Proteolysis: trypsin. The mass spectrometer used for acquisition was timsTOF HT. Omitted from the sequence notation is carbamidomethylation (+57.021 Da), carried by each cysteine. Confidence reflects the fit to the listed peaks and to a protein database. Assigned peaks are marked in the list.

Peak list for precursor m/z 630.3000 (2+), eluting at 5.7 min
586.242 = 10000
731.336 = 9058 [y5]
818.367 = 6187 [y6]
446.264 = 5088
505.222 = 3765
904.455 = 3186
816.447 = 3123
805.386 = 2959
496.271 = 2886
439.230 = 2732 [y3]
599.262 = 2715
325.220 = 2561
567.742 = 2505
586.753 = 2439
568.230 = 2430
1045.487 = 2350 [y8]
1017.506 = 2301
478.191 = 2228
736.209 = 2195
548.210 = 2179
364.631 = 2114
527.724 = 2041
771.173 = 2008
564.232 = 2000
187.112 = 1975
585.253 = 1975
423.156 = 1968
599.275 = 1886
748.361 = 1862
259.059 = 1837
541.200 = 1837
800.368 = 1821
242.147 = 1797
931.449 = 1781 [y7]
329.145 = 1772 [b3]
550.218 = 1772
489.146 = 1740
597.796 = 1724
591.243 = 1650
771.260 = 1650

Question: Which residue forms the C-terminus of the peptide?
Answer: Arginine, i.e. R.

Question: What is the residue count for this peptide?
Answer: It has 10 residues.

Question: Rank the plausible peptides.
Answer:
1. DVNLSYEYTR	confident

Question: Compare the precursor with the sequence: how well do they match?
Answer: The m/z calculates to 630.2988, so the error is +2.0 ppm.

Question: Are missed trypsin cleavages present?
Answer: None present.

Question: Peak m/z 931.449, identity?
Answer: m/z 931.449 is y7: the last 7 residues (LSYEYTR), charge 1+.

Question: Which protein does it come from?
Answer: Malic protein NAD-binding protein (Cthe_0344, A3DCA3), residues 50 to 59.